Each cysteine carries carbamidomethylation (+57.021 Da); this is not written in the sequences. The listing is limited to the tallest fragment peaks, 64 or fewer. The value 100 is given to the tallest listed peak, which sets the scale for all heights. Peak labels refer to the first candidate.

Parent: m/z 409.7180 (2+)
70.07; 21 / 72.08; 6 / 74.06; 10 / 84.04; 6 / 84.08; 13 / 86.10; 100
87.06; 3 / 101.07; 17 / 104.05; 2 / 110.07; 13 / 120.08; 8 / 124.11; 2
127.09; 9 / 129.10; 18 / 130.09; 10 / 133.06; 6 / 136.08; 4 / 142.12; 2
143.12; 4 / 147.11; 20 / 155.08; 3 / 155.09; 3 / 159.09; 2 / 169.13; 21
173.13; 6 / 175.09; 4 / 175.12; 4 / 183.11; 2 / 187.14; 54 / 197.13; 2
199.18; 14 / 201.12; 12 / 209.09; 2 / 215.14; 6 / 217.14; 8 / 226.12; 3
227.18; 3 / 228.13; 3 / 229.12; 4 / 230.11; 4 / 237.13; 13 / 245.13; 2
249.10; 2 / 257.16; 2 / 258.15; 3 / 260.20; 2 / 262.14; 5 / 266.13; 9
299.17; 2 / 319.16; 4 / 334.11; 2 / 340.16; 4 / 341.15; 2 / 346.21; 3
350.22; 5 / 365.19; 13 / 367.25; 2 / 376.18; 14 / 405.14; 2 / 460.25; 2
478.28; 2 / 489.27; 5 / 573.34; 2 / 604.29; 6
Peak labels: 147.11 [y1 +K] | 262.14 [y2 +D] | 319.16 [y3 +G] | 376.18 [y4 +G] | 489.27 [y5 +I] | 604.29 [y6 +D] | 215.14 [b2 +TL] | 129.10 [y1-H2O] | 130.09 [y1-NH3] | 197.13 [b2-H2O] | 74.06 [a1] | 187.14 [a2] | 201.12 [int LD-CO] | 228.13 [int IGG] | 229.12 [int LD] | 84.08 [K-NH3 immonium] | 86.10 [L/I immonium]
Matches:
1) TLDIGGDK | near certain, 99%
Chemical formula: C34H59N9O14
Mass error: +4.0 ppm
Cleavages seen: 6 of 7
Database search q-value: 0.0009

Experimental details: Sampled organism(s): Staphylococcus aureus. Recorded for this sample: strain: SA191REV (sequence type 239); material: cells; medium: LB. Proteins were digested with trypsin. Instrument | Q Exactive HF.